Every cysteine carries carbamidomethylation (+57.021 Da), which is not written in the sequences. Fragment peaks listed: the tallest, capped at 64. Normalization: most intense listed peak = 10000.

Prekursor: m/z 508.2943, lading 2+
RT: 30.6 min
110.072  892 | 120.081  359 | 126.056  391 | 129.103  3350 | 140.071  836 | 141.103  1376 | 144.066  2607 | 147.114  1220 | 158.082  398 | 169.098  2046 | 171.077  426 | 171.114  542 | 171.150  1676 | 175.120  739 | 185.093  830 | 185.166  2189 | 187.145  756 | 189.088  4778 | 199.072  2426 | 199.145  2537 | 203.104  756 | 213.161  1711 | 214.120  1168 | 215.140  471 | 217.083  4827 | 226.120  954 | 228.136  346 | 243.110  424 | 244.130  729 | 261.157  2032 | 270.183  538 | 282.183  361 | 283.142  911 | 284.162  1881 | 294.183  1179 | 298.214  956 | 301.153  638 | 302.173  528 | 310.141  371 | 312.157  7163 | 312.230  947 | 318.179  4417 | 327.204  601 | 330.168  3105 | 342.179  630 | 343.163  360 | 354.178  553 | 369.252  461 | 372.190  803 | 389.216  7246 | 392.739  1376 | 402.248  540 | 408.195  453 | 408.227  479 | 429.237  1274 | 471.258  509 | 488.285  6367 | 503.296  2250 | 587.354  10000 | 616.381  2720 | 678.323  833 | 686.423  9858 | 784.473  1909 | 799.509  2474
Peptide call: DTIVVVAGNK (0.99)
Mods: none
Elemental formula: C44H78N12O15
Calculated monoisotopic mass: 1014.5710 Da
Error: +3.0 ppm
Intensity explained: 76%
Protein: Myosin-binding protein C, cardiac-type (MYBPC3, Q14896)
Residues the ladder does not order: D1-T2
Peak identities: 147.114 (y1), 261.157 (y2), 318.179 (y3), 389.216 (y4), 488.285 (y5), 587.354 (y6), 294.183 (y6++), 686.423 (y7), 799.509 (y8), 217.083 (b2), 330.168 (b3), 429.237 (b4), 129.103 (y1-H2O), 244.130 (y2-NH3), 301.153 (y3-NH3), 372.190 (y4-NH3), 471.258 (y5-NH3), 199.072 (b2-H2O), 312.157 (b3-H2O), 189.088 (a2), 302.173 (a3), 171.114 (int VA), 171.150 (int VV-CO), 185.166 (int IV-CO), 187.145 (int TI-CO), 199.145 (int VV), 213.161 (int IV), 215.140 (int TI), 228.136 (int VAG), 243.110 (int AGN), 270.183 (int VVA), 298.214 (int VVV), 312.230 (int IVV), 327.204 (int VVAG), 342.179 (int VAGN), 369.252 (int VVVA)

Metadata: Source organism: Homo sapiens. The technique used to fragment the peptides was HCD.